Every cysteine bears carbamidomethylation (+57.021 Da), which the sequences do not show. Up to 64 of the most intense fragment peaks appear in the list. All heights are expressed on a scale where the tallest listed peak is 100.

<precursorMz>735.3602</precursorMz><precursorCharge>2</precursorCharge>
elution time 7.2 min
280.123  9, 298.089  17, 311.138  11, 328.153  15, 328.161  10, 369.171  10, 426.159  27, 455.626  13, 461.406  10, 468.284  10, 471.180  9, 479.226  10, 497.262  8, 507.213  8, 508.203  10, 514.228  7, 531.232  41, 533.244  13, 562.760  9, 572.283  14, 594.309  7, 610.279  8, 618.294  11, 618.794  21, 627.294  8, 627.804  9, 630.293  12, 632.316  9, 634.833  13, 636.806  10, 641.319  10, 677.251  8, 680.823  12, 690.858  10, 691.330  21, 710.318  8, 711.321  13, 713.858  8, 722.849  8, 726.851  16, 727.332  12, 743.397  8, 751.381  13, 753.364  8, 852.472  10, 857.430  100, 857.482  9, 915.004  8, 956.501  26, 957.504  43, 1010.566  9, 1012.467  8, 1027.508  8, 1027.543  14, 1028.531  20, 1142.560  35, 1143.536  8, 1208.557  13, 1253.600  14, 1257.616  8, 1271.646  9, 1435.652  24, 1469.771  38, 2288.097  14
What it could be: {"AQQDAVNIVCHSK": "firm"}
Modified residues: only the fixed ones; Molecular formula: C60H100N20O21S; Calculated mass: 1468.7093 Da; Bond coverage: 8 of 12; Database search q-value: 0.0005; Protein match: 26S proteasome non-ATPase regulatory subunit 4 (Psmd4, O35226); Position in protein: 28-40; Taxon: Mus musculus; Cleavage: one end was not made by the enzyme
Ions assigned:
857.430,y(7)
531.232,y(4)
1142.560,y(10)
426.159,b(4)-NH3
956.501,y(8)
691.330,y(12)-NH3++
618.794,b(11)++
726.851,p-NH3++
1253.600,y(11)-NH3
1027.543,y(9)
630.293,y(5)
727.332,b(7)
311.138,b(3)-NH3
328.161,b(3)
710.318,b(7)-NH3
610.279,b(11)-NH3++
743.397,y(6)
627.294,y(11)-NH3++
514.228,b(5)

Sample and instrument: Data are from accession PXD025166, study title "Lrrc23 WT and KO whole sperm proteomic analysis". Biological source: Mus musculus. Enzyme used for proteolysis: trypsin. Recorded on timsTOF Pro.